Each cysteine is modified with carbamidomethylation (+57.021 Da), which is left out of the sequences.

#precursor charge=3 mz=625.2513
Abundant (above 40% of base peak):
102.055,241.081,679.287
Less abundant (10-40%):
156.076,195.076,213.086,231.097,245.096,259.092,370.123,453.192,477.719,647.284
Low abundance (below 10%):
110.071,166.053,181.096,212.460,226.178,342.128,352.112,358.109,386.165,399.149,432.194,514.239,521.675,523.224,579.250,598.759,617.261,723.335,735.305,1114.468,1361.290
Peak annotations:
y1: 156.076
y3: 386.165
y4: 523.224
y6: 723.335
y12++: 679.287
b2: 259.092
y12-CH4SO++: 647.284
b2-H2O: 241.081
b3-H2O: 370.123
a1: 102.055
a2: 231.097
int PM(ox): 245.096
Imm-H: 110.071
Suggested sequence: EEEEPM(ox)DTSSVTHTEH
Estimated probability: 90%
Elemental formula: C74H112N20O35S | Monoisotopic mass: 1872.7320 Da | Precursor error: +0.1 ppm | Matched intensity: 65% | Backbone bonds with an ion: 6 of 15 | Observed mass: 1872.732 Da | Residues whose order the peaks leave open: P5-S10, V11-T12, T14-E15

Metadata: Organism of origin: Homo sapiens. The sample: material: colorectal tissue, microdissected cells (FFPE); clinical group: normal mucosa. Fragmentation by HCD.